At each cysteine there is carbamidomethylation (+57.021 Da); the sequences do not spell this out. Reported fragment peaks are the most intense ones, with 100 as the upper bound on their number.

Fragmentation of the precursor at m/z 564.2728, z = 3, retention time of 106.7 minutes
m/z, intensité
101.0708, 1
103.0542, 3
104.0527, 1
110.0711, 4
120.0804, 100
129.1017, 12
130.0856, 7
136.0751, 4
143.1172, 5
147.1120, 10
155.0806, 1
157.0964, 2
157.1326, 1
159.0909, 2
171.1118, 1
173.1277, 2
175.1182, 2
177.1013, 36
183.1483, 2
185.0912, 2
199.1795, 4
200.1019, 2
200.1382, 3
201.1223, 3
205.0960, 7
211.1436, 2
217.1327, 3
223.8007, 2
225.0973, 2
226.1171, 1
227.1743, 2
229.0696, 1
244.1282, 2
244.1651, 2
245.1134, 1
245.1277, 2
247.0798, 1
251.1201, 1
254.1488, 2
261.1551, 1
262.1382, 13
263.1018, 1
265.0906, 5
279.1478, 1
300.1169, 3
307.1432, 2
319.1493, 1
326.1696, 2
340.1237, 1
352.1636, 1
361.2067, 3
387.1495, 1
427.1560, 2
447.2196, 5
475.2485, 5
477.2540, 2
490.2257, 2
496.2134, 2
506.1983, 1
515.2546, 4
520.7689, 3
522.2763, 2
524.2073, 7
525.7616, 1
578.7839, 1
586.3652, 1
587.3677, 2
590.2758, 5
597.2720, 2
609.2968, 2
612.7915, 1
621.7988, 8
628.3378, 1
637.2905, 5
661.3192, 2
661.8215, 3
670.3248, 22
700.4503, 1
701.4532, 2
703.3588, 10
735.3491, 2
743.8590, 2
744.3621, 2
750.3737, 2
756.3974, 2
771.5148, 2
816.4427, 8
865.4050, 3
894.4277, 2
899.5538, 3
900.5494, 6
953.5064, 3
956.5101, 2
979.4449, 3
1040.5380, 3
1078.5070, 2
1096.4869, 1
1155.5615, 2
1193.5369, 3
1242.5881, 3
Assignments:
ion	m/z
y1	147.1120
y2	262.1382
y3	361.2067
y4	475.2485
y5	590.2758
y6	703.3588
y7	816.4427
y8	953.5064
y8²⁺	477.2540
y9	1040.5380
y9²⁺	520.7689
y10	1155.5615
y11	1242.5881
y11²⁺	621.7988
y12²⁺	670.3248
y12³⁺	447.2196
y13²⁺	743.8590
b2	205.0960
b3	352.1636
y1-H2O	129.1017
y1-NH3	130.0856
y2-H2O	244.1282
y2-NH3	245.1134
y11-H2O²⁺	612.7915
y12-H2O²⁺	661.3192
y13-NH3²⁺	735.3491
a2	177.1013
PS-CO internal	157.0964
PS internal	185.0912
LL-CO internal	199.1795
FP-CO internal	217.1327
SH internal	225.0973
LL internal	227.1743
FP internal	245.1277
PSD internal	300.1169
DSH internal	340.1237
PSDS internal	387.1495
SDSH internal	427.1560
PSDSH internal	524.2073
PSDSHL internal	637.2905
Imm-H	110.0711
Imm-F	120.0804
y12-H2O²⁺ isotope	661.8215
y13²⁺ isotope	744.3621
Top candidate: GFFPSDSHLLDNVDK (prob. 99%)
Formula: C76H111N19O25 | Theoretical neutral mass: 1689.7999 Da | Explained intensity: 73% | Bond coverage: 13 of 14 | Precursor neutral mass: 1689.797 Da

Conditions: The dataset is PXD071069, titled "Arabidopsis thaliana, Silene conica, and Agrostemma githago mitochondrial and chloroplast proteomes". Cleavage enzyme: trypsin. Mass spectrometer: Q Exactive HF. Fragmentation method: HCD.